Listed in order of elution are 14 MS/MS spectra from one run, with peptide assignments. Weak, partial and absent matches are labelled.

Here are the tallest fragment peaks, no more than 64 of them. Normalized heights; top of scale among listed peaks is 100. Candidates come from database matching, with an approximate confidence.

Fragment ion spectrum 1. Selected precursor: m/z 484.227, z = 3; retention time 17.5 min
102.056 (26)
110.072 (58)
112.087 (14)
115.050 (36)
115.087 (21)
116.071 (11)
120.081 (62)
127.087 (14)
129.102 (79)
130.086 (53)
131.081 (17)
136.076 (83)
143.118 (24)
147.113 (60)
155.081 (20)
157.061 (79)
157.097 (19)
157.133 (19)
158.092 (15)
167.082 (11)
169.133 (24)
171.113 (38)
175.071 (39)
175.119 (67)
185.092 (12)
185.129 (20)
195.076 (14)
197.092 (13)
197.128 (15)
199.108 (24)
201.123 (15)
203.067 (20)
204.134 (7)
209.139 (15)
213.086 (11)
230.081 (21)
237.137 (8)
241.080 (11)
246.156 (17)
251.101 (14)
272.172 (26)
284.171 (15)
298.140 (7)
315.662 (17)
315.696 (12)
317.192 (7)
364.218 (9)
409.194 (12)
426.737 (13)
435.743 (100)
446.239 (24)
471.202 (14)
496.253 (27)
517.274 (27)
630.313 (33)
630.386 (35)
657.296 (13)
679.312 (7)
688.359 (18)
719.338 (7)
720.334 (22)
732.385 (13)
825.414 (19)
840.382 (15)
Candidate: SDYM(ox)LHENNAIK
Assignment confidence: 0.70
Alternatives: another sequence or form 0.30
Peak identities:
102.06 → imm(E)
110.07 → imm(H)
129.10 → y1-18
130.09 → y1-17
136.08 → imm(Y)
147.11 → y1
175.07 → a2
203.07 → b2
688.36 → y6
825.41 → y7

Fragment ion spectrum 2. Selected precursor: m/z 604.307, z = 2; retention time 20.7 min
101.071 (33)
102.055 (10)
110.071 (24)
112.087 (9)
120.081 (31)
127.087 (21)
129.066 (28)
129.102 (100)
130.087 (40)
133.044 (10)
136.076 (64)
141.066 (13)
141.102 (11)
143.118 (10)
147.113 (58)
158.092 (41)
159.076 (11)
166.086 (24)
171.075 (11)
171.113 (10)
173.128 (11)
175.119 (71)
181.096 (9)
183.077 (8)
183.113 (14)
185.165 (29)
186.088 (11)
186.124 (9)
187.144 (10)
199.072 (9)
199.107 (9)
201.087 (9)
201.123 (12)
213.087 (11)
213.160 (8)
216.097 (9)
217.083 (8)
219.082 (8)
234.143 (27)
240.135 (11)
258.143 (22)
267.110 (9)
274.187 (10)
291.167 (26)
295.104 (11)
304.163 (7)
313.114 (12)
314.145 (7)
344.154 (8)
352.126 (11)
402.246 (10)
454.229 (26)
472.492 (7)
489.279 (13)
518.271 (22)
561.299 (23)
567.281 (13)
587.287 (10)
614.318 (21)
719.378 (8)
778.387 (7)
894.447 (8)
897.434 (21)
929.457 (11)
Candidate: NAQEVVSM(ox)VSK
Assignment confidence: 0.35
Alternatives: another sequence or form 0.65
Peak identities:
101.07 → imm(Q)
102.06 → imm(E)
129.10 → y1-18
130.09 → y1-17
147.11 → y1
158.09 → a2
186.09 → b2
234.14 → y2
314.15 → b3
567.28 → y5
894.45 → y8

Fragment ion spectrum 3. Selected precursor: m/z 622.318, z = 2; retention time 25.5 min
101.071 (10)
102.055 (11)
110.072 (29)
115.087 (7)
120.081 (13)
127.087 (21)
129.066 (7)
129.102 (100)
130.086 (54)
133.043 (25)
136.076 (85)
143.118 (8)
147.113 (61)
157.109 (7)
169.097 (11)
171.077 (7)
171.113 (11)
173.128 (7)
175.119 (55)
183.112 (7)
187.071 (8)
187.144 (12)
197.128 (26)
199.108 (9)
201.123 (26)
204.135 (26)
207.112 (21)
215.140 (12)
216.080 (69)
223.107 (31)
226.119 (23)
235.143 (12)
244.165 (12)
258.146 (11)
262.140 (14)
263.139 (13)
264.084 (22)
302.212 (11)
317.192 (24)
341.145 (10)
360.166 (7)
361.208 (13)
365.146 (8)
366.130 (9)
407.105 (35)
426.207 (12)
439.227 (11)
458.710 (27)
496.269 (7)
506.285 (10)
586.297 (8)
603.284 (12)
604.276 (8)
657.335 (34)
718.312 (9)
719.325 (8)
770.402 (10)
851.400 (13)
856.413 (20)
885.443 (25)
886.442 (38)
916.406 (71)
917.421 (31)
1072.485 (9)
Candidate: ITIPTDQEGGGR
Assignment confidence: 0.80
Alternatives: another sequence or form 0.20
Peak identities:
101.07 → imm(Q)
102.06 → imm(E)
157.11 → y1-18
175.12 → y1
187.14 → a2
197.13 → b2-18
215.14 → b2
458.71 → y9(2+)
603.28 → y6
718.31 → y7
916.41 → y9

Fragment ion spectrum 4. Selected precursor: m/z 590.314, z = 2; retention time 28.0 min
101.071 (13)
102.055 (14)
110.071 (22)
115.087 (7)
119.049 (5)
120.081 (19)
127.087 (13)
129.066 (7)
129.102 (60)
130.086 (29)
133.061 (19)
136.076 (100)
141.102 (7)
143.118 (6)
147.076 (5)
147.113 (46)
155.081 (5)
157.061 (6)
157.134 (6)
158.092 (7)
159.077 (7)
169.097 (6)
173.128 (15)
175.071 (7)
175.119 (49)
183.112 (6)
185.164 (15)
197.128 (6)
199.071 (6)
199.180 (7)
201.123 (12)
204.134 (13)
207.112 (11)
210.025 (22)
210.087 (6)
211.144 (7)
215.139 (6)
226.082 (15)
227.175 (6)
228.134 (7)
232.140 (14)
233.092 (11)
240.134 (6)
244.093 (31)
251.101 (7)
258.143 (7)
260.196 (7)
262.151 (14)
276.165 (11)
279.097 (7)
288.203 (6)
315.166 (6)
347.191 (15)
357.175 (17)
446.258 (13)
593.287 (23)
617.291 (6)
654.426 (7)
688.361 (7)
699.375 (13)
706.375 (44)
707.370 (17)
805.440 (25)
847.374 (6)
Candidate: SSSLVLTTESR
Assignment confidence: 0.98
Backbone bonds with an ion: 6 of 10; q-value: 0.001; Residues the ladder does not order: S3-L4, T7-E9
Peak identities:
102.06 → imm(E)
147.08 → a2
157.06 → b2-18
158.09 → y1-17
175.07 → b2
175.12 → y1
244.09 → b3-18
262.15 → y2
357.18 → b4-18
593.29 → y5
688.36 → y6-18
706.38 → y6
805.44 → y7

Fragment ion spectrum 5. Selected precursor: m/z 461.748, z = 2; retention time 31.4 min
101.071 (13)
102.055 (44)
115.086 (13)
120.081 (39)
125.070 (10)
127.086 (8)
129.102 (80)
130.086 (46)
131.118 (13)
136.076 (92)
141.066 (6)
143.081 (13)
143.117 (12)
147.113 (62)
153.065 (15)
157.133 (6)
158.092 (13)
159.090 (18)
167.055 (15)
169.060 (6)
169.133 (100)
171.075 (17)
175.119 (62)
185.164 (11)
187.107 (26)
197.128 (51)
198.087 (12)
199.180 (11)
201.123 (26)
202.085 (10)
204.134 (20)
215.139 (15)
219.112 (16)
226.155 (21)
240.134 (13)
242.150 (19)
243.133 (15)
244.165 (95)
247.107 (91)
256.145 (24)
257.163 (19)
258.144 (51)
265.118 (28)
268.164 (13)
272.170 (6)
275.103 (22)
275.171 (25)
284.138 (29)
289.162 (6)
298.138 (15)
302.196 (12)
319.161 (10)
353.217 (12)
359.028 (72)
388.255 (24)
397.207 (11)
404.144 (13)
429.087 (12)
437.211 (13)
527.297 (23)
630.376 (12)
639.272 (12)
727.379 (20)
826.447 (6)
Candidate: EYELLQK
Assignment confidence: 0.70
Alternatives: another sequence or form 0.30
Peak identities:
101.07 → imm(Q)
102.06 → a1
129.10 → y1-18
130.09 → y1-17
136.08 → imm(Y)
147.11 → y1
257.16 → y2-18
258.14 → y2-17
265.12 → a2
275.10 → b2-18
275.17 → y2
388.26 → y3
404.14 → b3-18
630.38 → y5

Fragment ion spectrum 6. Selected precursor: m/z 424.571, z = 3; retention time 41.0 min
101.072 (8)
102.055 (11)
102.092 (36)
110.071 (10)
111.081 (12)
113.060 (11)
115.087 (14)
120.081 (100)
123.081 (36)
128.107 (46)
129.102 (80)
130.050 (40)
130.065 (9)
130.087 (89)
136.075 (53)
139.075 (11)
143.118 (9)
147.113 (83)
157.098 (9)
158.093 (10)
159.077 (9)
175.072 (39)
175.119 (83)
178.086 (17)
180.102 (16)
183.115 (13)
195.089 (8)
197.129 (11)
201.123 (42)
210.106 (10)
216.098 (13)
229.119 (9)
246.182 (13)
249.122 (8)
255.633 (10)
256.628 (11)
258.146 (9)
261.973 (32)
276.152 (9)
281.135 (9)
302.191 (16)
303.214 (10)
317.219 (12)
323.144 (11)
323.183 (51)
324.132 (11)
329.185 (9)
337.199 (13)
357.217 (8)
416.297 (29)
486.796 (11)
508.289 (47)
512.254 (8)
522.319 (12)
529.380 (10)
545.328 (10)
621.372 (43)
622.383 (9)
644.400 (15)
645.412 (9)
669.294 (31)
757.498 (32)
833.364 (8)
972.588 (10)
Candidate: DSPSQLDLLKR
Assignment confidence: 0.95
Backbone bonds with an ion: 8 of 10; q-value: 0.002; Residues the ladder does not order: D1-S2, S4-Q5
Peak identities:
101.07 → imm(Q)
158.09 → y1-17
175.07 → a2
175.12 → y1
303.21 → y2
357.22 → y9(3+)
416.30 → y3
486.80 → y8(2+)
529.38 → y4
644.40 → y5
757.50 → y6
972.59 → y8

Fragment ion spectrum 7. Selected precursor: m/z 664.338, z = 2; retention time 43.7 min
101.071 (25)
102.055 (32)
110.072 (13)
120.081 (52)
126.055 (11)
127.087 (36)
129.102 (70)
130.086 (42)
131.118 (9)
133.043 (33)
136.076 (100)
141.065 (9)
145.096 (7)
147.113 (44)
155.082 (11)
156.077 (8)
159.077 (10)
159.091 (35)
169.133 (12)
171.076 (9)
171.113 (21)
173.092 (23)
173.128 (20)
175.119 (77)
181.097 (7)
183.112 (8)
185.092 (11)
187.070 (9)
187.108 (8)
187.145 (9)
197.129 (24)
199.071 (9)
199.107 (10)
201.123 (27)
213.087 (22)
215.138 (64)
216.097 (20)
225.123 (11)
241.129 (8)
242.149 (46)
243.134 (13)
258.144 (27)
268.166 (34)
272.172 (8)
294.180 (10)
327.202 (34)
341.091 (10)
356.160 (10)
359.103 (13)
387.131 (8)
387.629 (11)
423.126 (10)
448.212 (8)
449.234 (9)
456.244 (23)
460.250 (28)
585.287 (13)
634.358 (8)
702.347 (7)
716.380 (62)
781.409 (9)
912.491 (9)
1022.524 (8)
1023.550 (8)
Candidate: no reliable match

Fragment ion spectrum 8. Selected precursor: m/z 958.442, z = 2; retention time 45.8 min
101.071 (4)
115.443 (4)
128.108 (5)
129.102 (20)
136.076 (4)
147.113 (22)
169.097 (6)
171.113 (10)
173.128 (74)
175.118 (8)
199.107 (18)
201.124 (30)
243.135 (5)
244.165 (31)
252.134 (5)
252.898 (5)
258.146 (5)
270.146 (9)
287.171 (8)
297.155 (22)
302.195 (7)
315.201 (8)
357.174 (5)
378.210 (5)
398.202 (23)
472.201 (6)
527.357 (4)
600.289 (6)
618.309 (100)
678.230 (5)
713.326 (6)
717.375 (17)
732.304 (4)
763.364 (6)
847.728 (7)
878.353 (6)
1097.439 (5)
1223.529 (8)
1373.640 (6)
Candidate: TPAQLDDDDLDVPGSTEK
Assignment confidence: 0.90
Backbone bonds with an ion: 6 of 17; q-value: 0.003; Residues the ladder does not order: T1-P2, L5-D11, P13-E17
Peak identities:
101.07 → imm(Q)
129.10 → y1-18
147.11 → y1
169.10 → internal PA
171.11 → a2
199.11 → b2
252.13 → b3-18
258.15 → y2-18
270.15 → b3
297.16 → internal PAQ
357.17 → internal QLD
398.20 → b4
472.20 → internal QLDD
618.31 → y6
717.38 → y7

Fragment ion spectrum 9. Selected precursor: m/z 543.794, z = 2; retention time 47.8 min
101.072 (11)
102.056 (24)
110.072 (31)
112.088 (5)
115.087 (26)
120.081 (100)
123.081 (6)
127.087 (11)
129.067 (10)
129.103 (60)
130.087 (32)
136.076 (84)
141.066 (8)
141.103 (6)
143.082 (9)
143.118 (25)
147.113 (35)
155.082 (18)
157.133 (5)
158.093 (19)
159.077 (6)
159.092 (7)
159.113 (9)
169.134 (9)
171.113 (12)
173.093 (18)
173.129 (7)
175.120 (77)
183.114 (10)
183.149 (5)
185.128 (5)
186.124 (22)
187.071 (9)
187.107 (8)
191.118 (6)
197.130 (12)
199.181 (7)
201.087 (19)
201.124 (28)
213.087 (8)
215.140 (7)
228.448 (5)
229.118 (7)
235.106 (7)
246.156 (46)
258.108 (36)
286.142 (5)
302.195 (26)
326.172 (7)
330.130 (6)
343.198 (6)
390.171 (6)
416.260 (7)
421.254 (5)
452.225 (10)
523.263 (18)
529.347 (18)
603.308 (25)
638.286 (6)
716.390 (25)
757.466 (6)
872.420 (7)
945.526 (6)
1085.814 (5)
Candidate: AEEIDIGLAR
Assignment confidence: 0.85
Alternatives: another sequence or form 0.15
Backbone bonds with an ion: 6 of 9; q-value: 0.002; Residues the ladder does not order: A1-E2, I4-D5, G7-L8
Peak identities:
102.06 → imm(E)
112.09 → imm(R-17)
158.09 → y1-17
173.09 → a2
175.12 → y1
201.09 → b2
246.16 → y2
330.13 → b3
416.26 → y4
529.35 → y5

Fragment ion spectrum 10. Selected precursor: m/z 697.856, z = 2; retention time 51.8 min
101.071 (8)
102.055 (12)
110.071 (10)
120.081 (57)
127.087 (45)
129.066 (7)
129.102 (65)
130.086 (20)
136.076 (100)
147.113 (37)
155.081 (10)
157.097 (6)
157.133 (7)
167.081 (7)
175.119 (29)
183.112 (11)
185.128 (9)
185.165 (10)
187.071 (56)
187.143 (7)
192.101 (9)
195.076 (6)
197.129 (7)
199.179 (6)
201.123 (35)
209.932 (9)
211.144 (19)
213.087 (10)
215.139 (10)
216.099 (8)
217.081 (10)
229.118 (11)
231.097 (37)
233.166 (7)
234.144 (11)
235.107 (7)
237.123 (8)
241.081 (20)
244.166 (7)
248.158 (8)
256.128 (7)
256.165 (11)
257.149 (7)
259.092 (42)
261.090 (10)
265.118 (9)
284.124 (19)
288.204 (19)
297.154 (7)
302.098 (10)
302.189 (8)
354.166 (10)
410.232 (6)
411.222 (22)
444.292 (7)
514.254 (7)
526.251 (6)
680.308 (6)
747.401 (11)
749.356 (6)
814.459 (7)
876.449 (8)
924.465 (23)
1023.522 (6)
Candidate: EEIVGDELVYTK
Assignment confidence: 0.90
Backbone bonds with an ion: 6 of 11; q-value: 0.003; Residues the ladder does not order: G5-V9
Peak identities:
102.06 → a1
129.10 → y1-18
130.09 → y1-17
136.08 → imm(Y)
147.11 → y1
231.10 → a2
241.08 → b2-18
248.16 → y2
259.09 → b2
302.10 → internal GDE
354.17 → b3-18
411.22 → y3
924.47 → y8
1023.52 → y9

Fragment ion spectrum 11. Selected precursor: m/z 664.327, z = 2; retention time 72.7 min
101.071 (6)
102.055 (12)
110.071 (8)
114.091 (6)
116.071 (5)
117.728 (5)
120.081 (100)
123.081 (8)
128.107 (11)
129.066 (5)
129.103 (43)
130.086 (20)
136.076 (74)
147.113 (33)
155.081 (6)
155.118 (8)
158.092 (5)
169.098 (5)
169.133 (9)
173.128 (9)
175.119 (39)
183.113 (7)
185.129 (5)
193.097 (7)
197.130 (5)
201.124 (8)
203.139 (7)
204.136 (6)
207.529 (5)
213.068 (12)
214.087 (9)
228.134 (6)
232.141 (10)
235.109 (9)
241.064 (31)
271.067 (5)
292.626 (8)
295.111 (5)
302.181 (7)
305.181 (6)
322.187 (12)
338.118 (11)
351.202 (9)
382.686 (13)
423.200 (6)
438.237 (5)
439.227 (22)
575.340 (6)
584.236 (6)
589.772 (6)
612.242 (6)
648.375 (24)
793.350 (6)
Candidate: unassigned

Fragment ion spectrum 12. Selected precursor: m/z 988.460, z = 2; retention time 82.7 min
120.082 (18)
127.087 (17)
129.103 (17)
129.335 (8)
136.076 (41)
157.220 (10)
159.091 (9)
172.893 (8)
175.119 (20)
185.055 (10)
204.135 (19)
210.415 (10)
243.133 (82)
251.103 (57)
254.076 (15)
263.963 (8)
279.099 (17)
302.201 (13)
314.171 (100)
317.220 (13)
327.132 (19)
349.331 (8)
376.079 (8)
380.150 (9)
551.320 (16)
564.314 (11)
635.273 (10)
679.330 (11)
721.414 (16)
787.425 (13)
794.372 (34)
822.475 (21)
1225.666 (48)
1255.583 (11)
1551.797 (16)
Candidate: DYTSNEETDVTGLSFLGK
Assignment confidence: 0.90
Backbone bonds with an ion: 6 of 17; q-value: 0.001; Residues the ladder does not order: D1-Y2, S4-V10, T11-L13, S14-F15, G17-K18
Peak identities:
120.08 → imm(F)
129.10 → y1-18
136.08 → imm(Y)
204.14 → y2
251.10 → a2
279.10 → b2
317.22 → y3
380.15 → b3
551.32 → y5
822.48 → y8

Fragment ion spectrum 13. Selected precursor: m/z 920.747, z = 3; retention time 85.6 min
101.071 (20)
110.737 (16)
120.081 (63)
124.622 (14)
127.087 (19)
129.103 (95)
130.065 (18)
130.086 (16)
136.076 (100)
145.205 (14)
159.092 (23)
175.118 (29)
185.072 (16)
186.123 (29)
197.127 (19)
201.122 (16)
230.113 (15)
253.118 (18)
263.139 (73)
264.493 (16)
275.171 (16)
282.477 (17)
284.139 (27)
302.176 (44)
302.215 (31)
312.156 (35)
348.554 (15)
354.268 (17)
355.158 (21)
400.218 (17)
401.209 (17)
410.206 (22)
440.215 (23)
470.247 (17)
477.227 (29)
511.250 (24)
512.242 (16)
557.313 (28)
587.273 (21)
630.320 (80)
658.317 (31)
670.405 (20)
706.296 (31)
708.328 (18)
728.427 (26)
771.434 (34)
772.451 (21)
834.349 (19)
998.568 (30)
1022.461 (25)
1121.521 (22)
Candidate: KC(cam)PSASLDYVVEPWFM(ox)GAGGDSDAGK
Assignment confidence: 0.60
Alternatives: another sequence or form 0.40
Peak identities:
120.08 → imm(F)
129.10 → y1-18
130.09 → y1-17
136.08 → imm(Y)
159.09 → imm(W)
186.12 → y2-18
230.11 → y5-18(2+)
275.17 → y3
477.23 → y5
706.30 → y8
834.35 → y10
1022.46 → b9
1121.52 → b10

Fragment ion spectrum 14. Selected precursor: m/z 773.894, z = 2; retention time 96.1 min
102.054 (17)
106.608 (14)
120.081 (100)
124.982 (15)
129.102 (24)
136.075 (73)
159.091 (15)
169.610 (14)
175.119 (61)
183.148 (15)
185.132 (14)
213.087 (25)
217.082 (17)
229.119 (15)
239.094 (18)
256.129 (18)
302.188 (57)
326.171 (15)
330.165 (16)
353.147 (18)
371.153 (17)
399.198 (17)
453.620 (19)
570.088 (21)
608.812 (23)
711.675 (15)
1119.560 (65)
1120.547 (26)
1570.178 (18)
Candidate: no reliable match

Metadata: Origin (species): Phaeodactylum tricornutum. Sample details: strain: Pt1 CCMP2561; material: cells; time: 7 days. Proteins were digested with trypsin. The mass spectrometer used was Q Exactive HF, with HCD as the fragmentation method.